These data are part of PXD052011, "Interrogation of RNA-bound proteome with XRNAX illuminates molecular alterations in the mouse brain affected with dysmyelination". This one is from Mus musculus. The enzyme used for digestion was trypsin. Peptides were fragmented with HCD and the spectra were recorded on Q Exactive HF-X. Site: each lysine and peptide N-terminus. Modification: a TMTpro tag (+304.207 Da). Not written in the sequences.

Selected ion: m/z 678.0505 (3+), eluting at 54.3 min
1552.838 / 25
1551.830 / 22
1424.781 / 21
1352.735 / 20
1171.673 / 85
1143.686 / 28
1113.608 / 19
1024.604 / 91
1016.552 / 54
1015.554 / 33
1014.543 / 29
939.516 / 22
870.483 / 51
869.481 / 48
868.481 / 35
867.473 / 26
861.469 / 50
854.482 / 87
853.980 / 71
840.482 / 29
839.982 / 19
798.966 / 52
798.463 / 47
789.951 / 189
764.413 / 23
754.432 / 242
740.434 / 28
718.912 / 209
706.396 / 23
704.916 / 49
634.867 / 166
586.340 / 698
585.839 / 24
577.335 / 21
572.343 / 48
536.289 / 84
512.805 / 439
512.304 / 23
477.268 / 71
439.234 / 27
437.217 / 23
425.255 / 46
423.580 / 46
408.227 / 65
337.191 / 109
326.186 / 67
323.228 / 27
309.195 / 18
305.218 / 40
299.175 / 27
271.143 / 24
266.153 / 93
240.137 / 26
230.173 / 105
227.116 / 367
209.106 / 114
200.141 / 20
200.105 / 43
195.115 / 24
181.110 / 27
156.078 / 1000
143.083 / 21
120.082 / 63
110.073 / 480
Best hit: GDKDFPPAAAQVAH (secure)
Mods: only the fixed ones
Elemental formula: C79[13C]14H144N20[15N]4O26
Calculated mass: 2031.1035 Da
Error: +12.9 ppm
Bond coverage: 10 of 13
Observed mass: 2031.130 Da
Termini: one end was not made by the enzyme
Fragment matches: 110.07: imm. H | 120.08: imm. F | 143.08: internal-AA | 156.08: y1 | 195.12: internal-PP | 200.11: internal-AQ | 209.11: y2-18 | 227.12: y2 | 240.14: internal-PAA | 266.15: internal-PPA | 271.14: internal-AAQ | 299.18: internal-AQV | 305.22: tag ion | 326.19: y3 | 337.19: internal-PPAA | 408.23: internal-PPAAA | 437.22: y4-17 | 439.23: internal-PAAAQ | 477.27: b2 | 512.81: b4^2 | 536.29: internal-PPAAAQ | 577.34: b5-18^2 | 586.34: b5^2 | 634.87: b6^2 | 718.91: b8^2 | 754.43: b9^2 | 764.41: y8 | 789.95: b10^2 | 853.98: b11^2 | 854.48: b11^2 iso1 | 861.47: y9 | 1024.60: b4 | 1171.67: b5